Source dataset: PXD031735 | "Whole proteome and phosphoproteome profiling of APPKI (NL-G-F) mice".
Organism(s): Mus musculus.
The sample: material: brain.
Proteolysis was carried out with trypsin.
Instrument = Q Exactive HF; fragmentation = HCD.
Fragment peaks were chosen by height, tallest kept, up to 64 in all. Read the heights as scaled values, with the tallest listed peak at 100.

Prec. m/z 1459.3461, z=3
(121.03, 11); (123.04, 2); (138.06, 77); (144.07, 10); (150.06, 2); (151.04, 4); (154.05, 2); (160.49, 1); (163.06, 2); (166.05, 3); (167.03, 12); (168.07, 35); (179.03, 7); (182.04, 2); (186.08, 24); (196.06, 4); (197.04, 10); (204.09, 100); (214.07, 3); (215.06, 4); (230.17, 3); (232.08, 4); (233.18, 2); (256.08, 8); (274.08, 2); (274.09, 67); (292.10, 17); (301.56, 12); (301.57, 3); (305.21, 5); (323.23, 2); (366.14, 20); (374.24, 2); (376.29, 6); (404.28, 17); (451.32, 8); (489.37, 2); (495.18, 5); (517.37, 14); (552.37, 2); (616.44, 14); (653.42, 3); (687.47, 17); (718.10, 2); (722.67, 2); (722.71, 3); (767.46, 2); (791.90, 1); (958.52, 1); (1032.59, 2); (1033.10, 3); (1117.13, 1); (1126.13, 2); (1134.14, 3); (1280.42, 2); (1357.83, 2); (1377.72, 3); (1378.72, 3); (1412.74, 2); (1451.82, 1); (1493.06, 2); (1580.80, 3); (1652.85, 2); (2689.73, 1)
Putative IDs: {"(+304.21)-VLVAPPSEEANTTK(+304.21) carrying about 2312 Da of N-glycan of unsettled composition": "90%"}
Peaks accounted for:
(121.03, 11) "?"; (123.04, 2) "?"; (138.06, 77) "HexNAc fragment oxonium"; (144.07, 10) "HexNAc fragment oxonium"; (150.06, 2) "?"; (151.04, 4) "?"; (154.05, 2) "?"; (160.49, 1) "?"; (163.06, 2) "?"; (166.05, 3) "?"; (167.03, 12) "?"; (168.07, 35) "HexNAc-2H2O oxonium"; (179.03, 7) "?"; (182.04, 2) "?"; (186.08, 24) "HexNAc-H2O oxonium"; (196.06, 4) "?"; (197.04, 10) "?"; (204.09, 100) "HexNAc oxonium"; (214.07, 3) "?"; (215.06, 4) "?"; (230.17, 3) "?"; (232.08, 4) "?"; (233.18, 2) "?"; (256.08, 8) "?"; (274.08, 2) "?"; (274.09, 67) "?"; (292.10, 17) "?"; (301.56, 12) "?"; (301.57, 3) "?"; (305.21, 5) "whole tag"; (323.23, 2) "?"; (366.14, 20) "HexHexNAc oxonium"; (374.24, 2) "?"; (376.29, 6) "a1"; (404.28, 17) "b1"; (451.32, 8) "y1"; (489.37, 2) "a2"; (495.18, 5) "?"; (517.37, 14) "b2"; (552.37, 2) "y2"; (616.44, 14) "b3"; (653.42, 3) "y3"; (687.47, 17) "b4"; (718.10, 2) "?"; (722.67, 2) "?"; (722.71, 3) "?"; (767.46, 2) "y4"; (791.90, 1) "?"; (958.52, 1) "?"; (1032.59, 2) "Y0++"; (1033.10, 3) "Y0++ isotope"; (1117.13, 1) "?"; (1126.13, 2) "?"; (1134.14, 3) "Y1++"; (1280.42, 2) "?"; (1357.83, 2) "?"; (1377.72, 3) "y10"; (1378.72, 3) "y10 isotope"; (1412.74, 2) "?"; (1451.82, 1) "?"; (1493.06, 2) "?"; (1580.80, 3) "?"; (1652.85, 2) "?"; (2689.73, 1) "?"